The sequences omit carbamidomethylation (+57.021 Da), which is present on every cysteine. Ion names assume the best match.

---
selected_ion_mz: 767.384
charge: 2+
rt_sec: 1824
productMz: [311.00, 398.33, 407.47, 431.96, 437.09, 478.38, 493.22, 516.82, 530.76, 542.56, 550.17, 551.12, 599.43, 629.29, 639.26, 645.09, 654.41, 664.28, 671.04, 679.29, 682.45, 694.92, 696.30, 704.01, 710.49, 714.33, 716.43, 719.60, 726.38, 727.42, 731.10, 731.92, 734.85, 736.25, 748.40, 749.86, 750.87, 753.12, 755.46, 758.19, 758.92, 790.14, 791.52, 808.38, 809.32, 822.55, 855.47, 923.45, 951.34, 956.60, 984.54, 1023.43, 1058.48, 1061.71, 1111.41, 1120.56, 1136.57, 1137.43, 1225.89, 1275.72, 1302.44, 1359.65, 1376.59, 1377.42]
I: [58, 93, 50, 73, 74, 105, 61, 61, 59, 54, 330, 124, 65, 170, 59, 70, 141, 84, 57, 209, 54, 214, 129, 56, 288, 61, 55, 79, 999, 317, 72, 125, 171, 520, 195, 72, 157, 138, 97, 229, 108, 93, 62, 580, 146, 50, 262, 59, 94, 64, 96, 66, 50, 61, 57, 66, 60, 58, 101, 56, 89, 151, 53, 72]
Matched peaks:
  398.33 b4
  493.22 y5
  550.17 y6
  551.12 y6+i
  679.29 y7
  696.30 y13(2+)
  726.38 b7
  727.42 b7+i
  731.92 y14(2+)
  758.19 prec-H2O(2+)
  808.38 y8
  809.32 y8+i
  855.47 b8
  923.45 y9
  984.54 b9
  1023.43 b10-H2O
  1136.57 y11
  1359.65 b14
What it could be:
1. AAVRNVDEEGGGFGR | 99%
Modified residues: none
Calculated monoisotopic mass: 1532.7332 Da
Intensity explained: 47%
Bond coverage: 9 of 14
Precursor neutral mass: 1532.753 Da
Residues the ladder does not order: V3-R4, N5-V6, G11-G14

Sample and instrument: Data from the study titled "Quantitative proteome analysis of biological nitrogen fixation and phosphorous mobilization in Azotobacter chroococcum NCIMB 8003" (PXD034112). Experimental condition: organism: Azotobacter chroococcum; strain: NCIMB 8003; material: cells. Digest: trypsin. Instrument and fragmentation method: Orbitrap Fusion, CID. Fragment tolerance: 0.5 m/z.